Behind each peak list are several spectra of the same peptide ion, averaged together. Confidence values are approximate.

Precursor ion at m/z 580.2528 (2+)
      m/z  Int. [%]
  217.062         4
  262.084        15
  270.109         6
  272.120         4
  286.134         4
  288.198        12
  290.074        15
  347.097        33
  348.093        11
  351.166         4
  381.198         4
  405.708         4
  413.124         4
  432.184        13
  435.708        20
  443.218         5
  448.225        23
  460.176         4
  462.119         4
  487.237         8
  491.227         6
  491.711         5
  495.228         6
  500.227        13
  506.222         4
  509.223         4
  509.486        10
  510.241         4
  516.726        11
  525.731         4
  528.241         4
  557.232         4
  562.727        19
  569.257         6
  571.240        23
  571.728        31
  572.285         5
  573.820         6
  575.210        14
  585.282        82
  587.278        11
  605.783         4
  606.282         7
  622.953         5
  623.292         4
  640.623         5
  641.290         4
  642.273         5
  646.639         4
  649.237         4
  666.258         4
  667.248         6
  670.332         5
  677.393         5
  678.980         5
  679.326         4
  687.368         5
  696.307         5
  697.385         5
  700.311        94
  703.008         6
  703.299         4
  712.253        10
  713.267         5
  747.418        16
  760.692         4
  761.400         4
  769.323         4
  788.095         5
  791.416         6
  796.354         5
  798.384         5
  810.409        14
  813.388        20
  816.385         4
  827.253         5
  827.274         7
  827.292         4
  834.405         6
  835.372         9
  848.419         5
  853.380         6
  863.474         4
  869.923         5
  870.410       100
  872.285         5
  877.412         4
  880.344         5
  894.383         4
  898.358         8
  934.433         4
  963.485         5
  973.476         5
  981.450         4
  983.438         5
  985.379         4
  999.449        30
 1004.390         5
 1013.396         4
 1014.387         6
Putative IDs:
1. C(+57.02)EGIDHC(+57.02)LR (almost certain)
Formula: C45H74N16O16S2
Peak annotations:
a2: 262.084
int. GID: 286.134
y2: 288.198
b2: 290.074
b3: 347.097
a4: 432.184
y7^2: 435.708
y3: 448.225
b4: 460.176
y8-H2O^2: 491.227
y8-NH3^2: 491.711
y8^2: 500.227
parent-H2O^2: 571.240
parent-NH3^2: 571.728
b5: 575.210
y4: 585.282
y5: 700.311
b6: 712.253
b6 iso1: 713.267
y6-NH3: 796.354
y6: 813.388
y7-NH3: 853.380
y7: 870.410
b7: 872.285
y8-H2O: 981.450
b8: 985.379
y8: 999.449

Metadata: In terms of species, the sample is from Zea mays. Dissociation method: CID.